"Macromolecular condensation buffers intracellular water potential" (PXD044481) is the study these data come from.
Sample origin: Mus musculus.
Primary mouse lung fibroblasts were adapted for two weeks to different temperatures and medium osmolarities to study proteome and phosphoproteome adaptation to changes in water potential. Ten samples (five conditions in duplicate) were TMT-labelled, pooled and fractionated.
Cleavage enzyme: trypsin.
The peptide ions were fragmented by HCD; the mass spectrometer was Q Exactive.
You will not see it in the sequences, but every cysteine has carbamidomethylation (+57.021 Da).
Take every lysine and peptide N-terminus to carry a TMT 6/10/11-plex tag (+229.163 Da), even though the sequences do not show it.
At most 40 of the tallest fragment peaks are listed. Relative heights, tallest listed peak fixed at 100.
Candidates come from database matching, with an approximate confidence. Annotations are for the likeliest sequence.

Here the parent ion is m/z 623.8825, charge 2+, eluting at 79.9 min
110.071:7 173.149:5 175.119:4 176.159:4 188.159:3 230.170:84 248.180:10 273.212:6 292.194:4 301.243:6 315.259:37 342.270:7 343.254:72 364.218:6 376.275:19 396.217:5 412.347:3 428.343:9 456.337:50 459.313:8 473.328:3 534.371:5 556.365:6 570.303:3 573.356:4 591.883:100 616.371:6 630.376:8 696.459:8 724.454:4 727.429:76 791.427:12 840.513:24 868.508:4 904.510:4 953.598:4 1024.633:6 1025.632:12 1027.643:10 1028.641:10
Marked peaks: 591.883 prec-CH4SO^2+, 230.170 intact tag, 727.429 y5-CH4SO, 343.254 b1, 456.337 b2, 315.259 a1, 840.513 y6-CH4SO, 376.275 y1, 791.427 y5, 428.343 a2, 696.459 a5, 459.313 y2-CH4SO, 630.376 y4-CH4SO, 364.218 y5-CH4SO^2+, 396.217 y5^2+, 724.454 b5, 573.356 y3-CH4SO, 904.510 y6
Candidate peptides: {"ILPGNM(+15.99)K": "very high"}
Modifications: oxidation on M6; Elemental formula: C50[13C]8H101N11[15N]2O14S; Calculated mass: 1245.7521 Da; Error: -1.3 ppm; Bond coverage: 4 of 6; Protein's organism: Mus musculus; Observed mass: 1245.750 Da; Residues whose order the peaks leave open: P3-N5